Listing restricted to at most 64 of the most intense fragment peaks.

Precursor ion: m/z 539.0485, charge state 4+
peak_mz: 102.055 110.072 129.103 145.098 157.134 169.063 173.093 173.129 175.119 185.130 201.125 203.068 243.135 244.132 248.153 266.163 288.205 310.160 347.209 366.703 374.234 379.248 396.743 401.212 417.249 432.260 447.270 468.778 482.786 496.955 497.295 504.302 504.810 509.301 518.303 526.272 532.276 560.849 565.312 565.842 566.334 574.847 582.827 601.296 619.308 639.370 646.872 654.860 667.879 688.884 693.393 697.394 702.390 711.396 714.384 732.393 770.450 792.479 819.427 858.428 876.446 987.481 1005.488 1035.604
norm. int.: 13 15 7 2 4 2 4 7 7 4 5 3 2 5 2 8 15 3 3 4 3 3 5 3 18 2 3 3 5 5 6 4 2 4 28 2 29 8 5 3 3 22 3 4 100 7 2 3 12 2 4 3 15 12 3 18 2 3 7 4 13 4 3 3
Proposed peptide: HKLADKVTAALEGSLSDELR
Estimated probability: 99%
Could also be: n/a
Theoretical neutral mass: 2152.1488 Da
Explained intensity: 87%
Backbone bonds with an ion: 17 of 19
Source protein: Pyruvate:ferredoxin oxidoreductase (nifJ, A0A4P6HK05)
Precursor neutral mass: 2152.165 Da
Residues the ladder does not order: H1-K2, A4-D5
Fragment annotation: 175.119 y1, 288.205 y2, 417.249 y3, 532.276 y4, 619.308 y5, 310.160 y5++, 732.393 y6, 366.703 y6++, 819.427 y7, 876.446 y8, 1005.488 y9, 266.163 b2, 379.248 b3, 565.312 b5, 347.209 b6++, 792.479 b7, 396.743 b7++, 447.270 b8++, 482.786 b9++, 1035.604 b10, 518.303 b10++, 574.847 b11++, 639.370 b12++, 667.879 b13++, 711.396 b14++, 601.296 y5-H2O, 714.384 y6-H2O, 401.212 y7-H2O++, 987.481 y9-H2O, 248.153 b2-H2O, 509.301 b10-H2O++, 565.842 b11-H2O++, 566.334 b11-NH3++, 702.390 b14-H2O++, 145.098 internal TA-CO, 157.134 internal LA-CO, 173.093 internal TA, 173.129 internal VT-CO, 185.130 internal LA, 201.125 internal VT, 203.068 internal SD, 243.135 internal LE, 244.132 internal DK, 102.055 imm E, 110.072 imm H

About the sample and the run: Conditions of this sample: material: cells; genotype: wild type; treatment: electron donor: ethanol; dose: 20 mM; medium: sulfate basal medium with cobalt and vitamin B12; time: mid-exponential phase. Digestion was done with trypsin. These are HCD spectra acquired on Orbitrap Exploris 480.